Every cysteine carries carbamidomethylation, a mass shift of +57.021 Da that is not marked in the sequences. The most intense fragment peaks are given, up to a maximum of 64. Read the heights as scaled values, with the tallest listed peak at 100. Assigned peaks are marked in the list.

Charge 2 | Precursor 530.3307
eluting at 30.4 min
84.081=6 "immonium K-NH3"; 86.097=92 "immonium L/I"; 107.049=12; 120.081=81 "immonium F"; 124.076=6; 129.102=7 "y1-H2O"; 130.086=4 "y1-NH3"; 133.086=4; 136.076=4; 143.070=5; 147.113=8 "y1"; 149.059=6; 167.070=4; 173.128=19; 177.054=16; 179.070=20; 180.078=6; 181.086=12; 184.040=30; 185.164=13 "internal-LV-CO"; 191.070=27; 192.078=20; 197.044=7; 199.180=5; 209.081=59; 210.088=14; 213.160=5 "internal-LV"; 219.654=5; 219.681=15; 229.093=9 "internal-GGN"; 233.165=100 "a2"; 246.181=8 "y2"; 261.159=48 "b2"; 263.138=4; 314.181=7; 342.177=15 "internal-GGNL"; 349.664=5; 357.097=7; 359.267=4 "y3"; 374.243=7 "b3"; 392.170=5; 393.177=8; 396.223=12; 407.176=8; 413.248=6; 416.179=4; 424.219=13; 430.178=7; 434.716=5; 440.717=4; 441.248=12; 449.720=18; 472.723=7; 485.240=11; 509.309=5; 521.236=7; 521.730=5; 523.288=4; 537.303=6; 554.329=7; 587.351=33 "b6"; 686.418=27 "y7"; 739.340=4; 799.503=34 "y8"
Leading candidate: FILVGGNLVK, 0.99
Calculated monoisotopic mass: 1058.6488 Da
Precursor mass error: -1.9 ppm
Explained intensity: 51%
Backbone bonds with an ion: 6 of 9
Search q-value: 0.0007
Organism: Plasmodium falciparum
Observed mass: 1058.647 Da

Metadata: Species sampled: Plasmodium falciparum 3D7. Conditions of this sample: treatment: Myc-Trap immunoprecipitation; extract: anti-Myc immunoprecipitate eluate. The protease used was trypsin. Fragmentation: HCD; instrument: Q Exactive HF.